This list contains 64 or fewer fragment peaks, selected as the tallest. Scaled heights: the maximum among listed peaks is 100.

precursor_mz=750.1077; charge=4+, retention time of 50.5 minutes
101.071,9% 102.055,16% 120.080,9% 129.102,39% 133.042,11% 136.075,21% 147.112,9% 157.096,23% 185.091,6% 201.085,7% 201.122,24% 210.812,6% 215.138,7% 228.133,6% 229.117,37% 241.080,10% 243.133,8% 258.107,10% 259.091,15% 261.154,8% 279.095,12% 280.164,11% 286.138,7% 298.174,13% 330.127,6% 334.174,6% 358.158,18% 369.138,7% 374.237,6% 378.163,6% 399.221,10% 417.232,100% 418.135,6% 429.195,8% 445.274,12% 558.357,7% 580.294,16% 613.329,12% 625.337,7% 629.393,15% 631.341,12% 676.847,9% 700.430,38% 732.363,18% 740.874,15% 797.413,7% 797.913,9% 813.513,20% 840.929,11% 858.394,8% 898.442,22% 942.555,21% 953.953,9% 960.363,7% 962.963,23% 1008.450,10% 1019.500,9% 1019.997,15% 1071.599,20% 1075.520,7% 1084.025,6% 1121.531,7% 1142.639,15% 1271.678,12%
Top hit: GVEEQC(+57.02)QELEDSLQEEQNKVNHLNK (probable, 90%)
Formula: C122H197N37O49S
Monoisotopic mass: 2996.3782 Da
Precursor mass error: +7.8 ppm
Explained intensity: 36%
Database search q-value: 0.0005
Protein: Myosin heavy chain, striated muscle-like isoform X1 (LOC116299520, A0A6P8IE54)
Protein positions: 988-1012
Neutral mass: 2996.402 Da
Peak assignments: y1 (147.112), y2 (261.154), y3 (374.237), y5 (625.337), y11^2+ (676.847), y12^2+ (740.874), y13^2+ (797.413), y14^2+ (840.929), y15^2+ (898.442), y16^2+ (962.963), y17^2+ (1019.500), y18^2+ (1084.025), b2 (157.096), b3 (286.138), b8 (960.363), y12-NH3^2+ (732.363), y16-H2O^2+ (953.953), y18-NH3^2+ (1075.520), a2 (129.102), int VEE (358.158), int EQC(+57.02) (418.135), immonium Q (101.071), immonium E (102.055), immonium C(cam) (133.042), y13^2+ 13C (797.913), y17^2+ 13C (1019.997)

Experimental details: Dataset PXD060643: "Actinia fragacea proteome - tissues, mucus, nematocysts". Sample source (organism): Actinia fragacea. Sample conditions: extract: SDT buffer protein extract, trypsin digest. Proteins were subjected to digestion with trypsin. The mass spectrometer used for acquisition was Q Exactive HF.